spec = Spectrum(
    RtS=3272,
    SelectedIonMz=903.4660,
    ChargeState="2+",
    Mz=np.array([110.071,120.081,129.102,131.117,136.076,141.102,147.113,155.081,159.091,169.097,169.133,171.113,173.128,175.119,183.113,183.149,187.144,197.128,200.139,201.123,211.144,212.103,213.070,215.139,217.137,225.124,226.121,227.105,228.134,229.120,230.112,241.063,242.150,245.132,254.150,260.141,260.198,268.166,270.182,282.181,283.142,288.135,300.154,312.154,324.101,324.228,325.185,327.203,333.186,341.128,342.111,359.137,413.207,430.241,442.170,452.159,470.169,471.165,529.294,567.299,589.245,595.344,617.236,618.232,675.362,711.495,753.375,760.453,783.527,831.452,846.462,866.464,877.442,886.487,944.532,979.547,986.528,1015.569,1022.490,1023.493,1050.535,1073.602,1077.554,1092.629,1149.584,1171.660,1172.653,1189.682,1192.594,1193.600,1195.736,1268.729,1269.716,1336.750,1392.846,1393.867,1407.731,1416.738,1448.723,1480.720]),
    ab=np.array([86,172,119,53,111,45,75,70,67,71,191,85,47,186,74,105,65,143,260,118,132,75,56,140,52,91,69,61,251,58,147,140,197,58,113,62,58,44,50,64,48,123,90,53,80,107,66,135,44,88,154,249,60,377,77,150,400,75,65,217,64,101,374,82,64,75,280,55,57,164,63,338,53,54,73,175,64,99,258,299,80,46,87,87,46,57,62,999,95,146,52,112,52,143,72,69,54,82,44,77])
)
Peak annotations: 110.07 imm(H) | 120.08 imm(F) | 159.09 imm(W) | 175.12 y(1) | 183.15 internal PL-CO | 211.14 internal PL | 212.10 internal TQ-H2O | 213.07 a(2) | 230.11 internal TQ | 241.06 b(2) | 324.10 b(3)-H2O | 324.23 internal PLI | 333.19 y(3) | 342.11 b(3) | 430.24 y(4) | 452.16 b(4)-H2O | 470.17 b(4) | 567.30 y(5) | 589.25 a(5) | 595.34 y(10)^2+ | 617.24 b(5) | 753.38 y(6) | 760.45 internal PLILWH | 866.46 y(7) | 979.55 y(8) | 1092.63 y(9) | 1171.66 y(10)-H2O | 1172.65 y(10)-NH3 | 1189.68 y(10) | 1336.75 y(11)
Best match: C(pyrocam)PTQFPLILWHPSAR (confidence 75%) / something else (confidence 25%)
Measured neutral mass: 1804.917 Da

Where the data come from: The sample under study is from Bos taurus. Experimental condition: strain: Holstein; material: rumen epithelium. Proteolysis was carried out with trypsin. The peptide ions were fragmented by HCD; the mass spectrometer was Q Exactive HF.